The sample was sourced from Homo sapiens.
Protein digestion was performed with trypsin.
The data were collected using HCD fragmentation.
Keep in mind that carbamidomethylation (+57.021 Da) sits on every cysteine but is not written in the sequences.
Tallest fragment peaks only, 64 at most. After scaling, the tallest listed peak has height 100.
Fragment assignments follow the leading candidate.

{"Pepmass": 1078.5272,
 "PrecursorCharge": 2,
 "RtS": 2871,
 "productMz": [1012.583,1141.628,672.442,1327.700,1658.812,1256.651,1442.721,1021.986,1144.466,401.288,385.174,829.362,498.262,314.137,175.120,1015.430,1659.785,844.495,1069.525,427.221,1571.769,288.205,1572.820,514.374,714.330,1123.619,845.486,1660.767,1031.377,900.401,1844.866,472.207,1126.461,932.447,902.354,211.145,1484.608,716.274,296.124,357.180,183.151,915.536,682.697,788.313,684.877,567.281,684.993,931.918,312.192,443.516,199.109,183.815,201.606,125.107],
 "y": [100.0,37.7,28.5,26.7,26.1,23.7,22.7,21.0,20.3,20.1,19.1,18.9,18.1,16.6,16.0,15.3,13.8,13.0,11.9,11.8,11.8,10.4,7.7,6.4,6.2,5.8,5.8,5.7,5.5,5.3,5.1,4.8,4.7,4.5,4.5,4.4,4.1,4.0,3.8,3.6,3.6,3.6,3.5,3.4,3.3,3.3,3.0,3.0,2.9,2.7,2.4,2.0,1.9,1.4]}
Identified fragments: 175.120 y1 +R; 288.205 y2 +L; 401.288 y3 +L; 514.374 y4 +I; 672.442 y6 +SA; 844.495 y8 +GD; 915.536 y9 +A; 1012.583 y10 +P; 1141.628 y11 +Q(+0.98); 1256.651 y12 +D; 1327.700 y13 +A; 1442.721 y14 +D; 1571.769 y15 +E; 1658.812 y16 +S; 1844.866 y18 +DA; 1021.986 y20^2+ +PT; 211.145 b2 +LP; 312.192 b3 +T; 427.221 b4 +D; 498.262 b5 +A; 714.330 b7 +SE; 829.362 b8 +D; 900.401 b9 +A; 1015.430 b10 +D; 1144.466 b11 +Q(+0.98); 1484.608 b15; 1123.619 y11-18; 567.281 b6-18; 1126.461 b11-18; 183.151 a2; 1069.525 precursor-18^2+; 199.109 int(PT); 296.124 int(PTD-18); 314.137 int(PTD); 385.174 int(PTDA); 472.207 int(PTDAS)
Best match: LPTDASEDADQ(+0.98)PAGDSAILLR
Confidence: 0.99
PTMs: deamidation on Q11
Formula: C90H146N24O37
Matched intensity: 88%
Stretches of unproven order: G14-D15, S16-A17